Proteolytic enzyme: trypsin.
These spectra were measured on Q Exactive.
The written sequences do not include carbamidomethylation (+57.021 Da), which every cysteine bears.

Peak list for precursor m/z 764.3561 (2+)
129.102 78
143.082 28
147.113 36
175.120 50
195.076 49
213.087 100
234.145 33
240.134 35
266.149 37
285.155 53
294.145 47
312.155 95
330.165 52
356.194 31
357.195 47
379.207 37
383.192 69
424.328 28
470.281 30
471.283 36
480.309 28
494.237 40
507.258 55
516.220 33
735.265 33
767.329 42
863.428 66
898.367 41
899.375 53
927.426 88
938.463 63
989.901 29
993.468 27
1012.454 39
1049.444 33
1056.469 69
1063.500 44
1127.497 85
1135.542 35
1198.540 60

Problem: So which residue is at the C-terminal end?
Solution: K (lysine).

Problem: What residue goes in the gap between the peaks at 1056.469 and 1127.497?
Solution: gap=71.028; residue=alanine (A); residue mass=71.037

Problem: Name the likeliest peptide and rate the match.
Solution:
* ETVAAESSVM(ox)CLSK, secure

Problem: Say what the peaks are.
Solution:
  129.102 y1-H2O
  147.113 y1
  213.087 b2-H2O
  234.145 y2
  312.155 b3-H2O
  330.165 b3
  383.192 b4-H2O
  507.258 y4
  863.428 y8-CH4SO
  927.426 y8
  1056.469 y9
  1127.497 y10
  1198.540 y11

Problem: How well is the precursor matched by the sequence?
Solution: Calc. m/z 764.3551, error +1.3 ppm.

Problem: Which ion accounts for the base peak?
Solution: At m/z 213.087: b2-H2O, corresponding to the first 2 residues (ET), charge 1+ after loss of water.

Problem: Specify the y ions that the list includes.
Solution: y1, y2, y4, y8, y9, y10 and y11.